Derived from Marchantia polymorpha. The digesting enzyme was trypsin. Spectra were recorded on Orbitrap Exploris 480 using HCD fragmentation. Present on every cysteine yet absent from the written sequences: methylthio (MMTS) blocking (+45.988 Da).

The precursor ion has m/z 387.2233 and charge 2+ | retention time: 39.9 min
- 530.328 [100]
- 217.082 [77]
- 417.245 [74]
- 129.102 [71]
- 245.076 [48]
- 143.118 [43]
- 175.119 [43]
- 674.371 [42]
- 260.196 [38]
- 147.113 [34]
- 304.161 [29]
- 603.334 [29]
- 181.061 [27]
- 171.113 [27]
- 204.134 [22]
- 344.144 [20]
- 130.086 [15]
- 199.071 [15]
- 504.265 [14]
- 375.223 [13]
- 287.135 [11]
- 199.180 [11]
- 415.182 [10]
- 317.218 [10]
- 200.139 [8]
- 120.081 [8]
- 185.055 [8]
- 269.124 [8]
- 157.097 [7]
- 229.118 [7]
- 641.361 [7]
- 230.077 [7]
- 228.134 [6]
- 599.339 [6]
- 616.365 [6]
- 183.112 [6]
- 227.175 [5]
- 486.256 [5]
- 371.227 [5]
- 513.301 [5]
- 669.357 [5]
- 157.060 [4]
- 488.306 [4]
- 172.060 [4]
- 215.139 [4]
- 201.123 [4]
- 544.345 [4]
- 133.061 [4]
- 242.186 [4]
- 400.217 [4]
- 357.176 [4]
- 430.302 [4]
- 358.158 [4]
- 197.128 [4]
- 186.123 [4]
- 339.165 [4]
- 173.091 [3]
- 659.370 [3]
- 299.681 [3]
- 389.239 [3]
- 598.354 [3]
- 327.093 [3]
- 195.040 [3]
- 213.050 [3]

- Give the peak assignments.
  y1 +K 147.113, y2 +L 260.196, y3 +D 375.223, y4 +E 504.265, y5 +V 603.334, y6 +A 674.371, b2 +VA 171.113, y1-H2O 129.102, y1-NH3 130.086, y4-H2O 486.256, a2 143.118, a3 242.186, int(VED) 344.144, int(EDL) 358.158, int(AVED) 415.182

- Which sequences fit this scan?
  1) VAVEDLK (99%)

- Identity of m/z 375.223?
  The ion observed at m/z 375.223 is y3. It represents the last 3 residues (DLK), charge 1+.

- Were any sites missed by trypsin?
  Count: 0.